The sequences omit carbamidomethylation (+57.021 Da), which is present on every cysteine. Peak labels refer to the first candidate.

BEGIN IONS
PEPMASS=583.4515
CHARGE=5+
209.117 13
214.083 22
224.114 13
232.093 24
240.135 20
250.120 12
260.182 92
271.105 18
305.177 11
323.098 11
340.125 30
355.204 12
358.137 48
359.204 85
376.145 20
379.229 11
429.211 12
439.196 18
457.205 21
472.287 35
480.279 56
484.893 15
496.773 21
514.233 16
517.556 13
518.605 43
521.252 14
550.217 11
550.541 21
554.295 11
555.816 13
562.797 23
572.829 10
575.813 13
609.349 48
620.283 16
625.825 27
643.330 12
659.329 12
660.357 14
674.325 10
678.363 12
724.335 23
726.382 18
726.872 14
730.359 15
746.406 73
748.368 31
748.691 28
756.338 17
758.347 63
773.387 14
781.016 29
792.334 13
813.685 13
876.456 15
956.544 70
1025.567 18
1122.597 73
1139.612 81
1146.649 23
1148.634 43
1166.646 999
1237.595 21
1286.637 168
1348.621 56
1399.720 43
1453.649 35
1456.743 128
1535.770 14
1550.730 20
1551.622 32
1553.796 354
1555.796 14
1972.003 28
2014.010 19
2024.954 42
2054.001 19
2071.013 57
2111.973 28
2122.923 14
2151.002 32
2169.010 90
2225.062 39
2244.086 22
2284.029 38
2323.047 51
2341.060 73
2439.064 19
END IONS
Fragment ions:
214.083	b3-H2O+
232.093	b3+
271.105	b4-H2O+
305.177	y5++
358.137	b5-H2O+
359.204	y3+
376.145	b5+
457.205	b6-H2O+
472.287	y4+
484.893	y12+++
514.233	b7-H2O+
609.349	y5+
674.325	y11-H2O++
726.382	y13-H3PO4++
746.406	y6+
756.338	y19+++
813.685	y21+++
956.544	y8+
1025.567	y9-H3PO4+
1139.612	y10-H3PO4+
1237.595	y10+
1348.621	y11-NH3+
2024.954	y17-H3PO4+
2111.973	y18-H3PO4+
2122.923	y17+
2169.010	y19-H3PO4+
2284.029	y20-H3PO4+
2341.060	y21-H3PO4+
2439.064	y21+
Peptide: SGSGSVGN[Deamidated]GSS[Phospho]RYSPSQNS[Phospho]PIHHIPSR
ID confidence: 0.85
Could also be: none found
Chemical formula: C113H179N39O48P2 | Precursor mass error: -1.0 ppm | Protein match: Bcl-2-associated transcription factor 1 (BCLAF1, Q9NYF8) | Residues: 272-298 | Species: Homo sapiens | Residues whose order the peaks leave open: S1-S3, G4-S5, G7-N8, G9-S10, S11-P15, S16-Q17, N18-S19, P20-I21, P25-R27

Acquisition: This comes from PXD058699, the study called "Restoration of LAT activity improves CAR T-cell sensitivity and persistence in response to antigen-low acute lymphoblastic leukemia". The sample derives from Homo sapiens. Digestion protease: trypsin. Run on Q Exactive HF-X. Multiply charged fragments may be listed at their singly charged m/z, since the data were charge-deconvoluted.